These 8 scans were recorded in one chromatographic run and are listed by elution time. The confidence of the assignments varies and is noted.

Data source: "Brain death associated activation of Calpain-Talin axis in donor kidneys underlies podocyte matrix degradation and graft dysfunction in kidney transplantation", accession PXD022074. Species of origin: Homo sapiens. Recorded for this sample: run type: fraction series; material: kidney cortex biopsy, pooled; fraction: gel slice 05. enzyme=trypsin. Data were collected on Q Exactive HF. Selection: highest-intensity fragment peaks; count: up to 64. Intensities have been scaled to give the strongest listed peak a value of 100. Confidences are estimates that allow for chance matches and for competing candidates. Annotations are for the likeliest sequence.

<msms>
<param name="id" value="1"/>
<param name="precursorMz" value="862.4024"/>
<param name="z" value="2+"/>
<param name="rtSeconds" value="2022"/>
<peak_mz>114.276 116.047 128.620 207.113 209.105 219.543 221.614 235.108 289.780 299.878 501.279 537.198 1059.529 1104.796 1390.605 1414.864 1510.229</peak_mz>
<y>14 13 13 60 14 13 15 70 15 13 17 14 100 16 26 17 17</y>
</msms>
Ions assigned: 1059.529 [y9]; 1390.605 [y12]; 235.108 [b2]; 207.113 [a2]
Interpretation: AYVDDTPAEQMKAER
ID confidence: 60%
Observed mass: 1722.790 Da

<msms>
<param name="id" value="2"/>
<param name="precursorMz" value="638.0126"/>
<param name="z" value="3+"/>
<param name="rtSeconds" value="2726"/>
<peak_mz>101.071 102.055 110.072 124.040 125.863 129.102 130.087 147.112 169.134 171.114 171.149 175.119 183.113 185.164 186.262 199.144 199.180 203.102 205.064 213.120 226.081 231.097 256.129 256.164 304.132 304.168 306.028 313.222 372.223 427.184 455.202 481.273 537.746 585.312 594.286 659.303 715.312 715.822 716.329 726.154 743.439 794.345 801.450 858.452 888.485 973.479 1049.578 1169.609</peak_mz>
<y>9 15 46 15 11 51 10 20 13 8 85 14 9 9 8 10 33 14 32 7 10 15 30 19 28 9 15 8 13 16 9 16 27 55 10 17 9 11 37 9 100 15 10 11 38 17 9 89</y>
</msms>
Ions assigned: 147.112 [y1]; 743.439 [y6]; 372.223 [y6++]; 858.452 [y7]; 973.479 [y8]; 585.312 [y10++]; 199.144 [b2]; 256.164 [b3]; 1169.609 [b12]; 129.102 [y1-H2O]; 130.087 [y1-NH3]; 171.149 [a2]; 205.064 [internal GM[+15.9949]]; 304.132 [internal VGM[+15.9949]]; 427.184 [internal PVDD]; 102.055 [E immonium]
Interpretation: VVGM[+15.9949]VGALPVDDPTLREK
ID confidence: 90%
Formula: C83H142N22O27S | Theoretical neutral mass: 1911.0135 Da | Error: +1.3 ppm | Backbone bonds with an ion: 7 of 17 | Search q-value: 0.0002 | Protein: N-acetyltransferase 8 (NAT8, Q9UHE5) | Location: 118-135 | Observed mass: 1911.016 Da

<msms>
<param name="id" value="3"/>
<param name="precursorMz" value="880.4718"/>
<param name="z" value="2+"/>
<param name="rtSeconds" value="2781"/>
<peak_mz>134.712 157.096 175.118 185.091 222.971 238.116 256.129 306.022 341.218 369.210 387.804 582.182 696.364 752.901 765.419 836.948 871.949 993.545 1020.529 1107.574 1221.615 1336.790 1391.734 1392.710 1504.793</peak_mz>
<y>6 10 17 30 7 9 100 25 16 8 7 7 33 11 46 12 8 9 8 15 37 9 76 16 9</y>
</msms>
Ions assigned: 175.118 [y1]; 765.419 [y6]; 993.545 [y8]; 1107.574 [y9]; 1221.615 [y10]; 1391.734 [y12]; 696.364 [y12++]; 1504.793 [y13]; 752.901 [y13++]; 836.948 [y15++]; 185.091 [b2]; 256.129 [b3]; 369.210 [b4]; 238.116 [b3-H2O]; 157.096 [a2]; 341.218 [a4]; 871.949 [precursor-NH3++]
Interpretation: SPAIGLNNLDKAYVER
ID confidence: 99%
Formula: C77H126N22O25 | Theoretical neutral mass: 1758.9264 Da | Error: +1.5 ppm | Backbone bonds with an ion: 9 of 15 | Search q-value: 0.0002 | Protein: Ras GTPase-activating-like protein IQGAP2 (IQGAP2, Q13576) | Location: 396-411 | Observed mass: 1758.929 Da

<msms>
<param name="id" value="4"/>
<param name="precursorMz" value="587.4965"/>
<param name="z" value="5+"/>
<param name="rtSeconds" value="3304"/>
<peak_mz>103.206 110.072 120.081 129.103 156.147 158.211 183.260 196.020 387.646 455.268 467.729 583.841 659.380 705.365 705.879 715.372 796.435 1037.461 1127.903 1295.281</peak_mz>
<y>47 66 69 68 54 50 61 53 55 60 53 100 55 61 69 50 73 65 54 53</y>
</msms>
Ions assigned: 659.380 [y5]; 796.435 [y6]; 455.268 [y7++]; 583.841 [y10++]; 705.365 [y12++]; 1037.461 [b9]; 110.072 [H immonium]; 120.081 [F immonium]
Interpretation: FSKVEDMAELTC[+57.0215]LNEASVLHNLKER
ID confidence: 90%
Formula: C125H205N35O42S2 | Theoretical neutral mass: 2932.4423 Da | Error: +1.3 ppm | Backbone bonds with an ion: 6 of 24 | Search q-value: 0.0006 | Protein: Myosin-9 (MYH9, P35579) | Location: 80-104 | Observed mass: 2932.446 Da

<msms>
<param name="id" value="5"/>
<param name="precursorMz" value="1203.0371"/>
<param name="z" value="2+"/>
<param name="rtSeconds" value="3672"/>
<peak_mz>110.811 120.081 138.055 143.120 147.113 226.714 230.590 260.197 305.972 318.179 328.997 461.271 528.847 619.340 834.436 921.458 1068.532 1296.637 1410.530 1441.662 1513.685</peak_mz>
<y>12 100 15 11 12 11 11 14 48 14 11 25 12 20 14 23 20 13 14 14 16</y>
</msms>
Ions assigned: 147.113 [y1]; 260.197 [y2]; 461.271 [y4]; 619.340 [y6]; 834.436 [y8]; 921.458 [y9]; 1068.532 [y10]; 1296.637 [y12]; 318.179 [b3]; 143.120 [a2]; 120.081 [F immonium]
Interpretation: GLFSDEEDSEDLFSSQSASNLK
ID confidence: 90%
Formula: C101H153N25O43 | Theoretical neutral mass: 2404.0554 Da | Error: +1.8 ppm | Backbone bonds with an ion: 9 of 21 | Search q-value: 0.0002 | Protein: WASH complex subunit 2C (WASHC2C, Q9Y4E1) | Location: 536-557 | Observed mass: 2404.060 Da

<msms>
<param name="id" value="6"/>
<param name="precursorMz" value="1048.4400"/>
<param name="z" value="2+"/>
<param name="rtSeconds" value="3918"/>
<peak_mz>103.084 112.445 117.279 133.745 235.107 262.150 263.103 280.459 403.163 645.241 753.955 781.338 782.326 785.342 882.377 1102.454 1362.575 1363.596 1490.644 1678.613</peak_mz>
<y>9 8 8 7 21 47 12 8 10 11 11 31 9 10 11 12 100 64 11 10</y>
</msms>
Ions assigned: 262.150 [y2]; 781.338 [y6]; 882.377 [y7]; 1102.454 [y9]; 1362.575 [y11]; 1490.644 [y13]; 263.103 [b2]; 645.241 [b6-H2O]; 235.107 [a2]
Interpretation: DFDLDGAPYGYTPFC[+57.0215]DSR
ID confidence: 90%
Formula: C93H126N22O32S | Theoretical neutral mass: 2094.8629 Da | Error: +1.2 ppm | Backbone bonds with an ion: 7 of 17 | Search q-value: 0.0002 | Protein: UDP-glucose:glycoprotein glucosyltransferase 2 (UGGT2, Q9NYU1) | Location: 1347-1364 | Observed mass: 2094.865 Da

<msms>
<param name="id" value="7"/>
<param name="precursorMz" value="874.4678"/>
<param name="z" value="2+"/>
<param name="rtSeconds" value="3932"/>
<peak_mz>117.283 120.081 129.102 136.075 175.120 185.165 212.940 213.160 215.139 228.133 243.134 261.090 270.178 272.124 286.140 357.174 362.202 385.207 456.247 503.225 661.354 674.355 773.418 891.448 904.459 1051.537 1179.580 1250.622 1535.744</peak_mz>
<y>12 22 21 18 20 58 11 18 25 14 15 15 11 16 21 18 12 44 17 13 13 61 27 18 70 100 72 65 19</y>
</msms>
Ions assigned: 175.120 [y1]; 674.355 [y6]; 773.418 [y7]; 904.459 [y8]; 1051.537 [y9]; 1179.580 [y10]; 1250.622 [y11]; 1535.744 [y14]; 213.160 [b2]; 270.178 [b3]; 385.207 [b4]; 185.165 [a2]; 228.133 [internal VQ]; 272.124 [internal VGD]; 286.140 [internal GDL]; 357.174 [internal GDLA]; 120.081 [F immonium]
Interpretation: IVGDLAQFMVQNGLSR
ID confidence: 90%
Formula: C76H126N22O23S | Theoretical neutral mass: 1746.9087 Da | Error: +7.1 ppm | Backbone bonds with an ion: 10 of 15 | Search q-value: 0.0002 | Protein: Pyruvate carboxylase, mitochondrial (PC, P11498) | Location: 913-928 | Observed mass: 1746.921 Da

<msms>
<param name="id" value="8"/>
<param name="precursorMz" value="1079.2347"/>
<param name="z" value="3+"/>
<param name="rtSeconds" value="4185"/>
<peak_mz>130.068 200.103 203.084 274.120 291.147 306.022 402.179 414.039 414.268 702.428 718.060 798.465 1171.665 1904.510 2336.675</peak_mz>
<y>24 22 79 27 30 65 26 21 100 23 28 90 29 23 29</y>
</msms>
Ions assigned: 414.268 [y4]; 798.465 [y8]; 1171.665 [y11]; 203.084 [b2]; 274.120 [b3]; 402.179 [b4]; 200.103 [internal AQ]
Interpretation: MAAQIIGNMYSLTDQKDLAPYLPSVTPGLK
ID confidence: 60%
Observed mass: 3234.682 Da